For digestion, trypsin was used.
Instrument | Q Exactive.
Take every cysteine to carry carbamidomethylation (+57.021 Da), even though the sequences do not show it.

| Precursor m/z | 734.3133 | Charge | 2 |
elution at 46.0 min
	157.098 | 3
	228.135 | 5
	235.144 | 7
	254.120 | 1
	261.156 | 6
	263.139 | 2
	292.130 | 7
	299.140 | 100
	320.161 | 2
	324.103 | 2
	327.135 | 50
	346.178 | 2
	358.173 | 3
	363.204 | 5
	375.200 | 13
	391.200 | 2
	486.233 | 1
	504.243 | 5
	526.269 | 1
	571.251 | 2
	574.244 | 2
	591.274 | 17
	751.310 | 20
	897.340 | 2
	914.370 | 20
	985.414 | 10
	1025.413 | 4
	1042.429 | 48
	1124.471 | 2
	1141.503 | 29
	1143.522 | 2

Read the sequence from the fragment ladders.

For the precursor at m/z 734.3133 in charge state 2+, the neutral mass is 1466.612 Da.

In the y series, reading runs from the C-terminus and begins at water plus a proton (19.018):
y(n) 261.156: +242.138 = maybe E + L/I, or K + N; order not shown
y(n) 375.200: +114.044 = N
y(n) 504.243: +129.043 = E
y(n) 591.274: +87.031 = S
y(n) 751.310: +160.036 = C(+57.02)
y(n) 914.370: +163.060 = Y
y(n) 985.414: +71.044 = A
y(n) 1042.429: +57.015 = G
y(n) 1141.503: +99.074 = V
The last y ion falls 326.12 short of MH+, which corresponds to tentatively Y + Y

These steps get as far as (326.12 Da)VGAYCSEN(242.138 Da), leaving the gaps open.

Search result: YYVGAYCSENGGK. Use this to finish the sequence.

YY accounts for the 326.12 gap (calc. 326.127).
GGK accounts for the 242.138 gap (calc. 242.138).
Peptide mass: 1466.614 Da (calculated).

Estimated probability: 99%
Marked peaks:
157.098: VG internal
228.135: VGA internal
235.144: YV-CO internal
261.156: y3
263.139: YV internal
292.130: GAY internal
299.140: a2
320.161: YVG internal
324.103: YC internal
327.135: b2
358.173: y4-NH3
375.200: y4
391.200: YVGA internal
486.233: y5-H2O
504.243: y5
571.251: y11++
574.244: y6-NH3
591.274: y6
751.310: y7
897.340: y8-NH3
914.370: y8
985.414: y9
1025.413: y10-NH3
1042.429: y10
1124.471: y11-NH3
1141.503: y11